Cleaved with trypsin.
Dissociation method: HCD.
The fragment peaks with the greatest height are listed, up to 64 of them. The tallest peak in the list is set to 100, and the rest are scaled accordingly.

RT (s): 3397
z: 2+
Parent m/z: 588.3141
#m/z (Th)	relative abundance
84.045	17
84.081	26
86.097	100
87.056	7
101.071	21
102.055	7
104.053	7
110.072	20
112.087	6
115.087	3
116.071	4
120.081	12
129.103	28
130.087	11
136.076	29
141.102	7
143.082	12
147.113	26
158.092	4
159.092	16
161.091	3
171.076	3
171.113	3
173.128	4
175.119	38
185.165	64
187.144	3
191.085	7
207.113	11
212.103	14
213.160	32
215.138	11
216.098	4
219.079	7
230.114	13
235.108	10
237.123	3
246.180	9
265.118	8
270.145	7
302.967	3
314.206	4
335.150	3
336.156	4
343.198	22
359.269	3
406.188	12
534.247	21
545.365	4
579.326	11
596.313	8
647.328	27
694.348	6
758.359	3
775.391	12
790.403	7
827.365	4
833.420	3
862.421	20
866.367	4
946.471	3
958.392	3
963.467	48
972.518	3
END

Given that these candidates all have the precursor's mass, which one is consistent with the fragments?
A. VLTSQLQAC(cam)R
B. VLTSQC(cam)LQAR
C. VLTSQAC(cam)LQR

A - VLTSQLQAC(cam)R. Counting the matched b and y ions gives 10 for A, 7 for B and 7 for C.

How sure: 0.99
Marked peaks: 84.045 = imm(Q-NH3) | 86.097 = imm(L/I) | 101.071 = imm(Q) | 112.087 = imm(R-NH3) | 158.092 = y1-NH3 | 175.119 = y1 | 185.165 = a2 | 187.144 = int. LT-CO | 213.160 = b2 | 215.138 = int. LT | 216.098 = int. SQ | 314.206 = b3 | 335.150 = y2 | 406.188 = y3 | 534.247 = y4 | 647.328 = y5 | 758.359 = y6-NH3 | 775.391 = y6 | 862.421 = y7 | 963.467 = y8